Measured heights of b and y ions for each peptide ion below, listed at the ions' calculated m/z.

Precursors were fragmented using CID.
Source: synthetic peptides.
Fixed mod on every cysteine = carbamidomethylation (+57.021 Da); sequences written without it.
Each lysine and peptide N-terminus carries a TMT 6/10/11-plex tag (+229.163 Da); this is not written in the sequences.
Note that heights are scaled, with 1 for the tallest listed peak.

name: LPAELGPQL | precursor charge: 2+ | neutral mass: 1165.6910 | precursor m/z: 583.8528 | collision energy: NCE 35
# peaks
1) 260.160 ... 0.02 y2
2) 343.254 ... 0.13 b1
3) 357.213 ... 0.40 y3
4) 414.235 ... 0.39 y4
5) 511.344 ... 0.09 b3
6) 527.319 ... 0.45 y5
7) 640.387 ... 0.49 b4
8) 656.361 ... 0.05 y6
9) 753.471 ... 0.76 b5
10) 810.492 ... 1.00 b6
11) 824.451 ... 0.11 y8
12) 907.545 ... 0.01 b7
13) 1035.604 ... 0.02 b8
END

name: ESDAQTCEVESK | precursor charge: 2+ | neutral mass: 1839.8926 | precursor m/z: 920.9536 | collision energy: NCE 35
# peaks
1) 359.213 ... 0.10 b1
2) 376.276 ... 0.14 y1
3) 463.308 ... 0.24 y2
4) 490.750 ... 0.03 y6++
5) 561.272 ... 1.00 b3
6) 592.350 ... 0.23 y3
7) 632.309 ... 0.14 b4
8) 640.821 ... 0.03 y9++
9) 691.419 ... 0.10 y4
10) 741.851 ... 0.04 y11++
11) 760.367 ... 0.22 b5
12) 820.461 ... 0.15 y5
13) 861.415 ... 0.17 b6
14) 980.492 ... 0.19 y6
15) 1021.446 ... 0.10 b7
16) 1081.540 ... 0.11 y7
17) 1150.488 ... 0.20 b8
18) 1209.598 ... 0.12 y8
19) 1249.557 ... 0.10 b9
20) 1280.635 ... 0.83 y9
21) 1378.599 ... 0.30 b10
22) 1395.662 ... 0.09 y10
23) 1465.631 ... 0.08 b11
24) 1482.694 ... 0.22 y11
END

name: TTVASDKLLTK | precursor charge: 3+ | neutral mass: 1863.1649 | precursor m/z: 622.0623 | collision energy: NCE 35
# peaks
1) 331.218 ... 0.04 b1
2) 376.276 ... 0.06 y1
3) 432.266 ... 0.03 b2
4) 477.323 ... 0.09 y2
5) 531.334 ... 1.00 b3
6) 581.348 ... 0.07 b7++
7) 588.392 ... 0.03 y6++
8) 590.407 ... 0.09 y3
9) 602.371 ... 0.04 b4
10) 637.890 ... 0.08 b8++
11) 667.426 ... 0.07 y8++
12) 689.403 ... 0.02 b5
13) 694.432 ... 0.13 b9++
14) 703.492 ... 0.05 y4
15) 716.961 ... 0.06 y9++
16) 744.956 ... 0.03 b10++
17) 767.484 ... 0.08 y10++
18) 804.430 ... 0.33 b6
END

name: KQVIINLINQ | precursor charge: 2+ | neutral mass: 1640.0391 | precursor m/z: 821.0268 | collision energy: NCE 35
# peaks
1) 261.119 ... 0.04 y2
2) 374.203 ... 0.02 y3
3) 487.287 ... 0.01 y4
4) 520.865 ... 0.18 b5++
5) 577.887 ... 0.90 b6++
6) 587.428 ... 0.05 b1
7) 601.330 ... 0.02 y5
8) 634.429 ... 1.00 b7++
9) 690.971 ... 0.62 b8++
10) 714.414 ... 0.02 y6
11) 715.487 ... 0.07 b2
12) 747.992 ... 0.67 b9++
13) 926.567 ... 0.02 y8
14) 927.639 ... 0.16 b4
15) 1040.723 ... 0.19 b5
16) 1154.766 ... 0.09 b6
17) 1267.850 ... 0.11 b7
18) 1380.934 ... 0.17 b8
19) 1494.977 ... 0.02 b9
END

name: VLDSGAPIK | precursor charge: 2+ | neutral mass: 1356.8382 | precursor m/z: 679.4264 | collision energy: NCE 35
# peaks
1) 329.239 ... 0.22 b1
2) 376.276 ... 0.26 y1
3) 442.323 ... 0.14 b2
4) 489.360 ... 0.02 y2
5) 515.311 ... 0.01 y8++
6) 557.350 ... 1.00 b3
7) 586.413 ... 0.70 y3
8) 644.382 ... 0.13 b4
9) 657.450 ... 0.19 y4
10) 701.403 ... 0.17 b5
11) 714.471 ... 0.14 y5
12) 772.440 ... 0.46 b6
13) 801.503 ... 0.90 y6
14) 869.493 ... 0.03 b7
15) 916.530 ... 0.23 y7
16) 982.577 ... 0.13 b8
17) 1029.614 ... 0.31 y8
END

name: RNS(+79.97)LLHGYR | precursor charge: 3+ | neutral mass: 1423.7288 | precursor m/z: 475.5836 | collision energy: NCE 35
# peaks
1) 175.119 ... 0.20 y1
2) 193.639 ... 0.09 b1++
3) 250.661 ... 0.24 b2++
4) 266.635 ... 0.16 y4++
5) 323.177 ... 0.03 y5++
6) 334.160 ... 0.21 b3++
7) 338.182 ... 0.06 y2
8) 379.719 ... 0.05 y6++
9) 386.271 ... 0.03 b1
10) 390.702 ... 0.11 b4++
11) 395.204 ... 0.43 y3
12) 447.244 ... 0.77 b5++
13) 463.218 ... 0.10 y7++
14) 500.314 ... 0.02 b2
15) 515.773 ... 0.39 b6++
16) 532.263 ... 1.00 y4
17) 544.284 ... 0.05 b7++
18) 625.816 ... 0.40 b8++
19) 645.347 ... 0.43 y5
20) 667.313 ... 0.02 b3
21) 758.431 ... 0.38 y6
22) 780.397 ... 0.02 b4
23) 893.481 ... 0.04 b5
24) 925.429 ... 0.02 y7
END

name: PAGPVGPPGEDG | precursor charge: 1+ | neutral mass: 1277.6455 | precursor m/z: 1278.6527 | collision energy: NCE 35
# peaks
1) 398.260 ... 0.07 b2
2) 455.282 ... 0.16 b3
3) 474.183 ... 0.03 y5
4) 552.334 ... 0.04 b4
5) 571.236 ... 0.18 y6
6) 628.257 ... 0.09 y7
7) 651.403 ... 0.49 b5
8) 708.424 ... 0.54 b6
9) 805.477 ... 0.06 b7
10) 824.378 ... 0.10 y9
11) 881.400 ... 0.19 y10
12) 959.551 ... 0.05 b9
13) 1088.594 ... 0.27 b10
14) 1203.621 ... 1.00 b11
END

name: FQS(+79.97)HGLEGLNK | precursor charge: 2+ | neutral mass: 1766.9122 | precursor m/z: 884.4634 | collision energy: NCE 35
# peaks
1) 376.276 ... 0.24 y1
2) 377.239 ... 0.13 b1
3) 480.290 ... 0.03 y7++
4) 490.319 ... 0.07 y2
5) 505.297 ... 0.23 b2
6) 548.819 ... 0.02 y8++
7) 583.266 ... 0.03 b8++
8) 603.403 ... 0.09 y3
9) 632.318 ... 0.01 y9++
10) 660.424 ... 0.52 y4
11) 672.296 ... 0.01 b3
12) 696.829 ... 0.35 b10++
13) 789.467 ... 0.58 y5
14) 809.354 ... 0.09 b4
15) 866.376 ... 1.00 b5
16) 902.551 ... 0.09 y6
17) 959.572 ... 0.37 y7
18) 979.460 ... 0.09 b6
19) 1096.631 ... 0.55 y8
20) 1108.503 ... 0.29 b7
21) 1165.524 ... 0.17 b8
22) 1263.630 ... 0.07 y9
23) 1278.608 ... 0.04 b9
24) 1391.688 ... 0.03 y10
25) 1392.651 ... 0.11 b10
END

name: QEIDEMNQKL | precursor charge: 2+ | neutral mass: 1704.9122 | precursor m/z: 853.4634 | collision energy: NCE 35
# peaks
1) 358.229 ... 0.17 b1
2) 487.271 ... 0.34 b2
3) 489.360 ... 0.14 y2
4) 600.355 ... 0.22 b3
5) 617.418 ... 0.10 y3
6) 674.853 ... 0.01 y9++
7) 715.382 ... 1.00 b4
8) 731.461 ... 0.18 y4
9) 787.916 ... 1.00 b9++
10) 844.425 ... 0.39 b5
11) 862.502 ... 0.16 y5
12) 975.465 ... 0.13 b6
13) 991.544 ... 0.71 y6
14) 1089.508 ... 0.15 b7
15) 1106.571 ... 0.30 y7
16) 1217.567 ... 0.14 b8
17) 1219.655 ... 0.26 y8
18) 1348.698 ... 0.19 y9
END

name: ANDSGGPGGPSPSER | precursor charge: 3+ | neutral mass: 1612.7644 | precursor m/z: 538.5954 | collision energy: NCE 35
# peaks
1) 175.119 ... 0.02 y1
2) 244.627 ... 0.02 y4++
3) 336.669 ... 0.50 y6++
4) 365.180 ... 0.14 y7++
5) 415.250 ... 0.09 b2
6) 442.217 ... 0.77 y9++
7) 470.728 ... 0.20 y10++
8) 488.246 ... 0.17 y4
9) 499.239 ... 0.09 y11++
10) 530.277 ... 0.12 b3
11) 575.278 ... 0.05 y5
12) 617.309 ... 0.03 b4
13) 672.331 ... 1.00 y6
14) 674.331 ... 0.09 b5
15) 729.353 ... 0.11 y7
16) 731.352 ... 0.36 b6
17) 786.374 ... 0.05 y8
18) 883.427 ... 0.02 y9
19) 885.426 ... 0.08 b8
20) 942.448 ... 0.18 b9
END

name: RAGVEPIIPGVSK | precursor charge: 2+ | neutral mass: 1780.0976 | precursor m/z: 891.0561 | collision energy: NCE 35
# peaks
1) 376.276 ... 0.14 y1
2) 386.271 ... 0.04 b1
3) 457.308 ... 0.01 b2
4) 463.308 ... 0.12 y2
5) 514.330 ... 0.01 b3
6) 533.335 ... 0.01 b8++
7) 562.376 ... 0.04 y3
8) 610.372 ... 0.02 b10++
9) 613.398 ... 0.06 b4
10) 619.398 ... 0.05 y4
11) 659.906 ... 0.02 b11++
12) 662.906 ... 0.02 y11++
13) 698.424 ... 0.05 y12++
14) 703.422 ... 0.02 b12++
15) 716.450 ... 1.00 y5
16) 742.441 ... 0.51 b5
17) 829.534 ... 0.14 y6
18) 839.494 ... 0.02 b6
19) 952.578 ... 0.12 b7
20) 1039.671 ... 0.47 y8
21) 1065.662 ... 0.52 b8
22) 1162.715 ... 0.01 b9
23) 1168.714 ... 0.03 y9
24) 1219.736 ... 0.03 b10
25) 1318.804 ... 0.08 b11
26) 1324.804 ... 0.02 y11
27) 1395.841 ... 0.07 y12
28) 1405.836 ... 0.06 b12
END

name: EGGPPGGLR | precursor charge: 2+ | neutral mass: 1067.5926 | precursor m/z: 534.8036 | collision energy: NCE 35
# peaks
1) 175.119 ... 0.25 y1
2) 288.203 ... 0.02 y2
3) 298.679 ... 0.01 y6++
4) 345.224 ... 0.03 y3
5) 359.213 ... 0.48 b1
6) 402.246 ... 0.05 y4
7) 416.234 ... 0.18 b2
8) 473.256 ... 0.80 b3
9) 499.299 ... 0.12 y5
10) 570.308 ... 0.25 b4
11) 596.352 ... 0.30 y6
12) 653.373 ... 0.20 y7
13) 667.361 ... 0.03 b5
14) 710.394 ... 1.00 y8
15) 724.383 ... 0.31 b6
16) 781.404 ... 0.83 b7
17) 894.488 ... 0.51 b8
END

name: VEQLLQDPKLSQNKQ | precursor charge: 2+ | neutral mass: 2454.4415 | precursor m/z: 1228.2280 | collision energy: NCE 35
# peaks
1) 458.281 ... 0.03 b2
2) 504.334 ... 0.01 y2
3) 586.340 ... 0.06 b3
4) 618.377 ... 0.01 y3
5) 699.424 ... 0.09 b4
6) 700.935 ... 0.15 y8++
7) 746.436 ... 0.01 y4
8) 812.508 ... 0.10 b5
9) 833.468 ... 0.06 y5
10) 879.020 ... 0.02 y11++
11) 935.562 ... 0.01 y12++
12) 940.567 ... 0.11 b6
13) 946.552 ... 0.04 y6
14) 976.565 ... 0.02 b13++
15) 1055.593 ... 1.00 b7
16) 1064.112 ... 0.02 y14++
17) 1155.193 ... 0.10 b14++
18) 1400.863 ... 0.96 y8
19) 1509.904 ... 0.02 b9
20) 1515.890 ... 0.08 y9
21) 1622.988 ... 0.03 b10
22) 1643.948 ... 0.04 y10
23) 1757.032 ... 0.03 y11
24) 1952.122 ... 0.01 b13
END

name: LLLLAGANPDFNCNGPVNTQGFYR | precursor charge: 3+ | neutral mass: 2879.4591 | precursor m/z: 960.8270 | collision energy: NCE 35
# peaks
1) 338.182 ... 0.11 y2
2) 343.254 ... 0.05 b1
3) 456.338 ... 0.07 b2
4) 485.251 ... 0.10 y3
5) 492.749 ... 0.02 y8++
6) 541.275 ... 0.16 y9++
7) 542.272 ... 0.38 y4
8) 569.422 ... 0.21 b3
9) 569.786 ... 0.04 y10++
10) 626.807 ... 0.10 y11++
11) 670.331 ... 0.17 y5
12) 682.506 ... 0.24 b4
13) 706.822 ... 0.07 y12++
14) 753.544 ... 0.29 b5
15) 763.844 ... 0.15 y13++
16) 771.378 ... 0.32 y6
17) 810.565 ... 0.31 b6
18) 837.378 ... 0.11 y14++
19) 881.602 ... 0.41 b7
20) 885.421 ... 0.76 y7
21) 894.892 ... 0.07 y15++
22) 943.418 ... 0.82 y16++
23) 984.490 ... 0.11 y8
24) 995.645 ... 1.00 b8
25) 1000.439 ... 0.18 y17++
26) 1035.958 ... 0.04 y18++
27) 1064.469 ... 0.13 y19++
28) 1081.542 ... 0.21 y9
29) 1092.698 ... 0.07 b9
30) 1138.564 ... 0.28 y10
31) 1207.725 ... 0.10 b10
32) 1213.071 ... 0.06 y22++
33) 1252.607 ... 0.17 y11
34) 1269.613 ... 0.04 y23++
35) 1354.793 ... 0.38 b11
36) 1412.638 ... 0.06 y12
37) 1468.836 ... 0.14 b12
38) 1526.681 ... 0.05 y13
39) 1628.867 ... 0.08 b13
40) 1673.749 ... 0.02 y14
41) 1742.910 ... 0.08 b14
42) 1788.776 ... 0.01 y15
43) 1799.931 ... 0.05 b15
44) 1885.829 ... 0.02 y16
45) 1996.052 ... 0.03 b17
END